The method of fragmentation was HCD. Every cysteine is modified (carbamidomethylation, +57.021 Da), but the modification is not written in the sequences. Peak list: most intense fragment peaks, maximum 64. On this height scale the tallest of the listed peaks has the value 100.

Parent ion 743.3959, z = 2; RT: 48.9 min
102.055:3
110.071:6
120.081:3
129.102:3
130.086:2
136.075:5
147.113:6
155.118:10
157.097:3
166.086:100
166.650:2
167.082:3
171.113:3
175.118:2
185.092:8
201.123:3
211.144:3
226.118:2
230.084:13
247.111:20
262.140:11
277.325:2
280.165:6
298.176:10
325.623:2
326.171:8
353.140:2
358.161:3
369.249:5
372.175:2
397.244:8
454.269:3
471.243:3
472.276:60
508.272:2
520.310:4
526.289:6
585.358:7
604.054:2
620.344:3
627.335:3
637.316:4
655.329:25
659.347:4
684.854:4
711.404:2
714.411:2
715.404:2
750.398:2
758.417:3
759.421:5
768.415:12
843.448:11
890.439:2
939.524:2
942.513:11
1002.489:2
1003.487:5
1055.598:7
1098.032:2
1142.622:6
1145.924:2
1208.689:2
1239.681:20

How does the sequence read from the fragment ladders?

The precursor's neutral mass is 1484.777 Da, given m/z 743.3959 and charge 2+.

Series: y; read from: C-terminus; start: water plus a proton (19.018):
y1 147.113: +128.095 = K
y2 262.140: +115.027 = D
y4 472.276: +210.136 = tentatively L/I + P, order unknown
y5 585.358: +113.082 = L/I
y7 843.448: +258.090 = perhaps E + E
y8 942.513: +99.065 = V
y9 1055.598: +113.085 = L/I
y10 1142.622: +87.024 = S
y11 1239.681: +97.059 = P
Remainder from the last y ion to MH+: 246.10 = tentatively M(+15.99) + V, order unknown

These steps get as far as {246.10}PSLV{258.090}L{210.136}DK, leaving the gaps open. L stands for leucine or isoleucine, which have the same mass.

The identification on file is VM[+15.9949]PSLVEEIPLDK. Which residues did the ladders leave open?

VM[+15.9949] accounts for the 246.10 gap (calc. 246.104).
EE accounts for the 258.090 gap (calc. 258.085).
PL accounts for the 210.136 gap (calc. 210.137).
Peptide mass: 1484.780 Da (calculated).

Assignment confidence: 99%
Identified fragments: 102.055 = immonium E; 129.102 = y1-H2O; 130.086 = y1-NH3; 147.113 = y1; 247.111 = b2; 262.140 = y2; 280.165 = b3-CH4SO; 298.176 = internal-PSL; 326.171 = internal-PLD; 358.161 = internal-VEE; 372.175 = internal-EEI; 397.244 = internal-PSLV; 454.269 = y4-H2O; 471.243 = internal-LVEE; 472.276 = y4; 526.289 = internal-PSLVE; 585.358 = y5; 620.344 = y11 2+; 655.329 = internal-PSLVEE; 684.854 = y12-H2O 2+; 843.448 = y7; 942.513 = y8; 1055.598 = y9; 1142.622 = y10; 1239.681 = y11